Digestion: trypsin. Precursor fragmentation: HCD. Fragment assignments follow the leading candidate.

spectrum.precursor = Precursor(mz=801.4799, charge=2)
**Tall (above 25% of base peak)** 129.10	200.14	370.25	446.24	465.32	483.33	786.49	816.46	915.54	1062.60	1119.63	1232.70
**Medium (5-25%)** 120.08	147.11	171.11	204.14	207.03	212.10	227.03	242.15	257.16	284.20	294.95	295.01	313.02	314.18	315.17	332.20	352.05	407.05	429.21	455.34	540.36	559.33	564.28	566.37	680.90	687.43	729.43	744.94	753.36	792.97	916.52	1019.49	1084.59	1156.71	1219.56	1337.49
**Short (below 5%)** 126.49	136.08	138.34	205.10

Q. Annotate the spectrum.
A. 120.08 imm. F | 129.10 y1-H2O+ | 147.11 y1+ | 171.11 b2+ | 200.14 int(AK) | 204.14 y2+ | 205.10 int(GF) | 242.15 b3+ | 257.16 int(GAK) | 284.20 int(GLI) | 314.18 y3-H2O+ | 315.17 y3-NH3+ | 332.20 y3+ | 370.25 b4+ | 429.21 y4-NH3+ | 446.24 y4+ | 455.34 a5+ | 465.32 b5-H2O+ | 483.33 b5+ | 540.36 b6+ | 559.33 y5+ | 680.90 y13++ | 687.43 b7+ | 729.43 y7+ | 744.94 y15++ | 786.49 b8+ | 792.97 prec-NH3++ | 816.46 y8+ | 915.54 y9+ | 1062.60 y10+ | 1119.63 y11+ | 1156.71 b12+ | 1232.70 y12+

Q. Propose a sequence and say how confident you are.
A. LGAKLGFVSGLINQGK, firm

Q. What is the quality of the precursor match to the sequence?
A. Expected m/z 801.4723; deviation +9.5 ppm.

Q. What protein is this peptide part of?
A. V-type proton ATPase 116 kDa subunit a 2 (ATP6V0A2, Q9Y487), residues 169 to 184.